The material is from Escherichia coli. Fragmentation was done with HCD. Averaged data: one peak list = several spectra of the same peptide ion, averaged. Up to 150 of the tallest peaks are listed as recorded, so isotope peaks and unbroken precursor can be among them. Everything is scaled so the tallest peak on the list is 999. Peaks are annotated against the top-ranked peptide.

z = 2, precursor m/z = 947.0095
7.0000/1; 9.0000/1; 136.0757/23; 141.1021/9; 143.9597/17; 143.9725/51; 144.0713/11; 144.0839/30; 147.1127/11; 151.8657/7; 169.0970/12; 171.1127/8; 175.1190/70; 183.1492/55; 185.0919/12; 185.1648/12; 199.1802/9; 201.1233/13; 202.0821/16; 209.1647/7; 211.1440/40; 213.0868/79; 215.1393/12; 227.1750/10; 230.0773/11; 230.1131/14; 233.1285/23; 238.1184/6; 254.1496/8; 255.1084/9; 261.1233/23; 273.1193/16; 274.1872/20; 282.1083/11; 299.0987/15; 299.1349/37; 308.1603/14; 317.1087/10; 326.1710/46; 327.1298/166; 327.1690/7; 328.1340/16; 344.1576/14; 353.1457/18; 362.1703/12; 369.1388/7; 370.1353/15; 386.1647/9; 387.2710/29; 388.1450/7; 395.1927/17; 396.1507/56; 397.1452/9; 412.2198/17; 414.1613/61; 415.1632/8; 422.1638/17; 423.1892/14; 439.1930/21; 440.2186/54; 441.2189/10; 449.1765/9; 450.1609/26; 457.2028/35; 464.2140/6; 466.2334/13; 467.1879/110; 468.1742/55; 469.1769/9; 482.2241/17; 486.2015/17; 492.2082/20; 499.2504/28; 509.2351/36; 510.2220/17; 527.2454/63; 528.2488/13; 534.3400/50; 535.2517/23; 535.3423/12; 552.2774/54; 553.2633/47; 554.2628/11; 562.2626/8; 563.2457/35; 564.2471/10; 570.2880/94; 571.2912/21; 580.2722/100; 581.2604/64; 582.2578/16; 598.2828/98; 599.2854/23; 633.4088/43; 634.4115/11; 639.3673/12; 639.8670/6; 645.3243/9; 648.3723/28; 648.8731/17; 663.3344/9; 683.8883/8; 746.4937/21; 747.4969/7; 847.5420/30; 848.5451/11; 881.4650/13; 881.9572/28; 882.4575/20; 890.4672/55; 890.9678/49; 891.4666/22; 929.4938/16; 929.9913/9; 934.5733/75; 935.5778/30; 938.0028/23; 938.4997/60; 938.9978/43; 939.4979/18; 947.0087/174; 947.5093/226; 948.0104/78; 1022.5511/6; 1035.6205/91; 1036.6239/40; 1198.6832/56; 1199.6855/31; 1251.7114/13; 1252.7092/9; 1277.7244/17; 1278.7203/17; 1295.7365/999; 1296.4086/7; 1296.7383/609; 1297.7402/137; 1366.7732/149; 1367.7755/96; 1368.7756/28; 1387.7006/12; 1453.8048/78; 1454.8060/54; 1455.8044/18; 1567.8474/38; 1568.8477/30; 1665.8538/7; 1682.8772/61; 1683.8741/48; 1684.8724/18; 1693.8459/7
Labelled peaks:
175.1190 → y1
274.1872 → y2
387.2710 → y3
534.3400 → y4
633.4088 → y5
746.4937 → y6
847.5420 → y7
934.5733 → y8
1035.6205 → y9
1198.6832 → y10
1295.7365 → y11
648.3723 → y11++
1366.7732 → y12
683.8883 → y12++
1453.8048 → y13
1567.8474 → y14
1682.8772 → y15
890.4672 → y16++
211.1440 → b2
326.1710 → b3
440.2186 → b4
527.2454 → b5
598.2828 → b6
1277.7244 → y11-H2O
639.3673 → y11-H2O++
1665.8538 → y15-NH3
881.4650 → y16-H2O++
881.9572 → y16-NH3++
308.1603 → b3-H2O
423.1892 → b4-NH3
509.2351 → b5-H2O
510.2220 → b5-NH3
580.2722 → b6-H2O
581.2604 → b6-NH3
183.1492 → a2
412.2198 → a4
499.2504 → a5
570.2880 → a6
938.0028 → prec-H2O++
938.4997 → prec-NH3++
947.0087 → prec++
141.1021 → int. AP-CO
169.0970 → int. AP
185.0919 → int. PD-CO
202.0821 → int. NS
213.0868 → int. PD
215.1393 → int. TI
230.0773 → int. DN
233.1285 → int. PY-CO
255.1084 → int. NSA-H2O
261.1233 → int. PY
273.1193 → int. NSA
299.0987 → int. DNS-H2O
317.1087 → int. DNS
327.1298 → int. PDN
344.1576 → int. PYT-H2O
362.1703 → int. PYT
388.1450 → int. DNSA
414.1613 → int. PDNS
582.2578 → int. PDNSAP
663.3344 → int. PYTSTI
136.0757 → imm. Y
327.1690 → b3 M+1
328.1340 → int. PDN M+1
415.1632 → int. PDNS M+1
441.2189 → b4 M+1
528.2488 → b5 M+1
535.3423 → y4 M+1
571.2912 → a6 M+1
599.2854 → b6 M+1
634.4115 → y5 M+1
639.8670 → y11-H2O++ M+1
648.8731 → y11++ M+1
747.4969 → y6 M+1
848.5451 → y7 M+1
882.4575 → y16-NH3++ M+1
890.9678 → y16++ M+1
891.4666 → y16++ M+2
935.5778 → y8 M+1
938.9978 → prec-NH3++ M+1
939.4979 → prec-NH3++ M+2
947.5093 → prec++ M+1
948.0104 → prec++ M+2
1036.6239 → y9 M+1
1199.6855 → y10 M+1
1278.7203 → y11-H2O M+1
1296.7383 → y11 M+1
1297.7402 → y11 M+2
1367.7755 → y12 M+1
1368.7756 → y12 M+2
1454.8060 → y13 M+1
1455.8044 → y13 M+2
1568.8477 → y14 M+1
1683.8741 → y15 M+1
1684.8724 → y15 M+2
Interpretation: LPDNSAPYTSTIVFLVR, very strong
Modifications: none
Calculated mass: 1892.0044 Da
Bonds covered: 16 of 16
Protein: Sulfate-binding protein (sbp, P0AG78)